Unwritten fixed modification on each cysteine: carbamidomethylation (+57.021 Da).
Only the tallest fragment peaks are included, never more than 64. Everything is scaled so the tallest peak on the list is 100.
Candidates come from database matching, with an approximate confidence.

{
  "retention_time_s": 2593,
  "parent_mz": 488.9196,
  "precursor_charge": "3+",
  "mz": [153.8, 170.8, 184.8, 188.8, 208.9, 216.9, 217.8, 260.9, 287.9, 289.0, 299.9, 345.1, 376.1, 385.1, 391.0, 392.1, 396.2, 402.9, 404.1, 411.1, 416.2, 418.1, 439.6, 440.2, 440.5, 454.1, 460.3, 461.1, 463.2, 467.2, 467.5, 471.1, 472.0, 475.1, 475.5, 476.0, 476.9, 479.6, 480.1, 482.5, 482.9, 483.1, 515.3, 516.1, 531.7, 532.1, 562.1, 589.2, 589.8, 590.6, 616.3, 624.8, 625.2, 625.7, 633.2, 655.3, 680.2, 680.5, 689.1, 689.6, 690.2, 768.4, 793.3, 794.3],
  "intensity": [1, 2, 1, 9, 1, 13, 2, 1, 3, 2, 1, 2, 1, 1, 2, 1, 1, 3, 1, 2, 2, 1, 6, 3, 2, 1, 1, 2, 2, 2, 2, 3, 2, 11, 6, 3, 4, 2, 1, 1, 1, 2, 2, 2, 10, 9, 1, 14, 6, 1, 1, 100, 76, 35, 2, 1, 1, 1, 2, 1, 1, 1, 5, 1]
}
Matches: {"SEADLAPHLIENR": 0.99}
Monoisotopic mass: 1463.7369 Da; Precursor mass error: +0.1 ppm; Matched intensity: 45%; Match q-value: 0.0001
Fragment annotation: {"y11++": 624.8, "y10++ or b11++": 589.2, "b2": 216.9, "y8++": 475.1, "y9++": 531.7, "a2": 188.8, "y7++": 439.6, "b3": 287.9, "b4": 402.9, "y6++": 391.0, "b5": 516.1}

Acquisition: Organism: Rhizobium cf. leguminosarum. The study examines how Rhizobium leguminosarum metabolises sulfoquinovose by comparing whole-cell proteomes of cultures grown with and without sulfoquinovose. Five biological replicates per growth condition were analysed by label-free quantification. Sample details: material: whole cell lysate; treatment: sulfoquinovose. Enzymatic digestion was performed using trypsin. How were the spectra acquired? On LTQ Orbitrap Elite, using CID. The fragment scans are low resolution (about ±0.5 m/z).